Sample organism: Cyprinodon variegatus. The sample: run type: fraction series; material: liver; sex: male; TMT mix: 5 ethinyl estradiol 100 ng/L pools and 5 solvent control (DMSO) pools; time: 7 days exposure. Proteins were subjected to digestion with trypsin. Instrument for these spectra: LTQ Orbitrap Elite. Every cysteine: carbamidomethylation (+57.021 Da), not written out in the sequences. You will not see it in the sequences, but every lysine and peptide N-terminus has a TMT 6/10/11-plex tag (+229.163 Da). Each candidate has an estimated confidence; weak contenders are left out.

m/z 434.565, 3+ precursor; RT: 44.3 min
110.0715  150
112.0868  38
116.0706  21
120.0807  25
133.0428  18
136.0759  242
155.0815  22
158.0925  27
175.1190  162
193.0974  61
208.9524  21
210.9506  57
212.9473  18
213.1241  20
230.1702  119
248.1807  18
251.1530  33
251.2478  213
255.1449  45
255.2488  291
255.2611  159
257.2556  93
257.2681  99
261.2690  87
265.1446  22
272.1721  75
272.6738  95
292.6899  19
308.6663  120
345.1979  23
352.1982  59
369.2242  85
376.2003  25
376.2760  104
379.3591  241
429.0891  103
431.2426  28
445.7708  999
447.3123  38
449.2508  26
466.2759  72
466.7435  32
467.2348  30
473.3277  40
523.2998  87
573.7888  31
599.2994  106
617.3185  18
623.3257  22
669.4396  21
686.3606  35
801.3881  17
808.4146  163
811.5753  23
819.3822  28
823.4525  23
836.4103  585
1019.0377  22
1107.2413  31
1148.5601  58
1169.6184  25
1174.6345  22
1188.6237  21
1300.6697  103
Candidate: DRDYGPPPR
Reliability: firm
Other contenders: none close
Elemental formula: C54[13C]4H89N16[15N]O17
Explained intensity: 38%
Bonds covered: 8 of 8
Species: Cyprinodon variegatus
Precursor neutral mass: 1300.673 Da
Order not shown by the fragments: none
Fragment assignments:
112.09: Imm-R-NH3
136.08: Imm-Y
158.09: y1-NH3
175.12: y1
230.17: whole tag
251.15: b2++
255.14: y2-NH3
272.17: y2
308.67: b3++
345.20: b1
352.20: y3-NH3
369.22: y3
449.25: y4-NH3
466.28: y4
467.23: b6++
523.30: y5
599.30: b3-NH3
686.36: y6
801.39: y7
808.41: a5
819.38: b5-NH3
836.41: b5